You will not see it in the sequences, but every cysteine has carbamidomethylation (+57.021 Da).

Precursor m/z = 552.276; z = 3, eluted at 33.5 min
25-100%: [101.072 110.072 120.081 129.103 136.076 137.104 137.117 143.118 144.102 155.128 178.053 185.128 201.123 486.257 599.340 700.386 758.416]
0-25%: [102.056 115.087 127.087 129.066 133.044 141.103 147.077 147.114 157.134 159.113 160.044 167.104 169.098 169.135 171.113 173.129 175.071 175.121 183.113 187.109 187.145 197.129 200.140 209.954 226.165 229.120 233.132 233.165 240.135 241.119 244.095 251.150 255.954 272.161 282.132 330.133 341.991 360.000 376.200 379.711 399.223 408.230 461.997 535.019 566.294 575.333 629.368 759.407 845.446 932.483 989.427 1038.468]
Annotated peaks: Q immonium (101.072), E immonium (102.056), H immonium (110.072), C(cam) immonium (133.044), y1 (185.128), a2 (201.123), b2 (229.120), b4++ (240.135), y3 (399.223), y4 (486.257), b5 (566.294), y5 (599.340), y6 (700.386), b9-H2O (1038.468)
Interpretation: VELHSTCQTISVDR[Label:13C(6)15N(4)]
P(correct): 0.99
Alternative assignments: -
Mods: a heavy SILAC label on R14; Formula: C61[13C]6H113N17[15N]4O25S; Theoretical neutral mass: 1653.8020 Da; Bond coverage: 8 of 13; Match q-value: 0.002; Protein match: Transcription elongation factor SPT5 (SUPT5H, O00267); Measured neutral mass: 1653.806 Da; Stretches of unproven order: V1-E2, L3-H4, T6-Q8, V12-D13

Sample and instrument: Sample conditions: organism: Homo sapiens; hepatitis C virus; strain: Huh7.5; material: cell lysate streptavidin pull-down; extract: biotinylated proteins, streptavidin enrichment, in-gel trypsin digest. Enzymatic digestion was performed using trypsin. Instrument = Q Exactive; fragmentation = HCD.